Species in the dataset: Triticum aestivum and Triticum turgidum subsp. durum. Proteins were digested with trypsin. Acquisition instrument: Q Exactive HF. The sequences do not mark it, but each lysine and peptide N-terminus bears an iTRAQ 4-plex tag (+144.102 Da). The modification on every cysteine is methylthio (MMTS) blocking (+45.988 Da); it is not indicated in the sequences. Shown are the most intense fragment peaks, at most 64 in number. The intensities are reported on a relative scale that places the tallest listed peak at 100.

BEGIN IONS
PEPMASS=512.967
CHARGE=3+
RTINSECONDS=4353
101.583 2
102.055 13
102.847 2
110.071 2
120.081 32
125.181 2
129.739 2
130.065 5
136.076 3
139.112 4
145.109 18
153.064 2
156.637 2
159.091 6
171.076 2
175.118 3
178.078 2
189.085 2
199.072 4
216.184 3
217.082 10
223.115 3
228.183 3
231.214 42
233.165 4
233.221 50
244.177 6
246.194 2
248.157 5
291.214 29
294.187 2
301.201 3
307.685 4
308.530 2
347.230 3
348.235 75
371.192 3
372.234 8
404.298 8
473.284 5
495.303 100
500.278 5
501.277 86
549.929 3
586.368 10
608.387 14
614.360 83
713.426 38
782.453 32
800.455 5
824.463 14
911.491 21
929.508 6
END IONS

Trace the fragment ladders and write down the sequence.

Converting the precursor at m/z 512.967 (3+) to neutral mass gives 1535.879 Da.

y ladder (C-terminus first), start = water + proton (19.018):
y1 291.214: +272.196 = K(+144.10)
y2 348.235: +57.021 = G
y3 495.303: +147.068 = F
y4 608.387: +113.084 = L/I
y6 824.463: +216.076 = a gap (could be D + T, or E + S, in either order)
Difference between MH+ and the last y ion: 712.42 = an unread stretch

Start at 1.007 (a proton) and follow the b series from the N-terminus:
b1 244.177: +243.170 = V with the terminal +144.10
b2 372.234: +128.057 = Q
b3 501.277: +129.043 = E
b4 614.360: +113.083 = L/I
b5 713.426: +99.066 = V
b6 800.455: +87.029 = S
b7 929.508: +129.053 = E

The peptide VQEIVSEIFGK is the match, with a theoretical mass of 1535.880 Da. The ladders do not distinguish L from I.

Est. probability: 99%
Assignments: imm. E 102.055, imm. F 120.081, whole tag 145.109, int. SE-CO 189.085, int. SE-H2O 199.072, a1+ 216.184, int. SE 217.082, b1+ 244.177, y3++ 248.157, y1+ 291.214, y2+ 348.235, int. QEI 371.192, b2+ 372.234, a3+ 473.284, y3+ 495.303, b3+ 501.277, a4+ 586.368, y4+ 608.387, b4+ 614.360, b5+ 713.426, b6-H2O+ 782.453, b6+ 800.455, y6+ 824.463, b7-H2O+ 911.491, b7+ 929.508